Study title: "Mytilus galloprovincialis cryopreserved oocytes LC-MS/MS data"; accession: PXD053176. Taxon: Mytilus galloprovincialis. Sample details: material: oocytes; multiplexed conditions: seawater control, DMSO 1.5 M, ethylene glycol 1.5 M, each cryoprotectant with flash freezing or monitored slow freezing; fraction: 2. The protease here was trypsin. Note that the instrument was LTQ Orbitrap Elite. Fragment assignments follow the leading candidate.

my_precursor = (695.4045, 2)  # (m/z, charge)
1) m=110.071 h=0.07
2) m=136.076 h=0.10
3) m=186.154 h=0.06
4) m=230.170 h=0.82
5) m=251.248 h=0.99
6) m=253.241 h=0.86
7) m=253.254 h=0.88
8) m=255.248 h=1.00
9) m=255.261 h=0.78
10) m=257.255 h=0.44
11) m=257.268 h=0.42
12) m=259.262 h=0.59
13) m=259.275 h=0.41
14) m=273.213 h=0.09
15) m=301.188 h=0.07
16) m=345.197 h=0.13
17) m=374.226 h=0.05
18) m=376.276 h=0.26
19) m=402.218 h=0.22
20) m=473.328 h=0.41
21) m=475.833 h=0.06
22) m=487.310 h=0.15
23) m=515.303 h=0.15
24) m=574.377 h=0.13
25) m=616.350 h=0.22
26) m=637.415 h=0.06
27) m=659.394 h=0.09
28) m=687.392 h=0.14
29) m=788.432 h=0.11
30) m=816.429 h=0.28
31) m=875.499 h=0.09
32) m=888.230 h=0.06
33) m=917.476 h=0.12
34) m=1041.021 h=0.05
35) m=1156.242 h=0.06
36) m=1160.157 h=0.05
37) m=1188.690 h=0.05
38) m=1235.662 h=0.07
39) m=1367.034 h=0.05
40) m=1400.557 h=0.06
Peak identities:
m/z 230.170: cleaved tag
m/z 345.197: b1
m/z 374.226: a2
m/z 376.276: y1
m/z 402.218: b2
m/z 473.328: y2
m/z 487.310: a3
m/z 515.303: b3
m/z 574.377: y3
m/z 616.350: b4
m/z 659.394: a5
m/z 687.392: b5
m/z 788.432: a6
m/z 816.429: b6
m/z 875.499: y6
m/z 917.476: b7
Top candidate: (+229.16)-DGITAETPK(+229.16)
Estimated probability: 99%
Elemental formula: C55[13C]8H106N12[15N]2O20 | Monoisotopic mass: 1388.7917 Da | Matched intensity: 31% | Bonds covered: 8 of 8 | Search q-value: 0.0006 | Organism: Mytilus galloprovincialis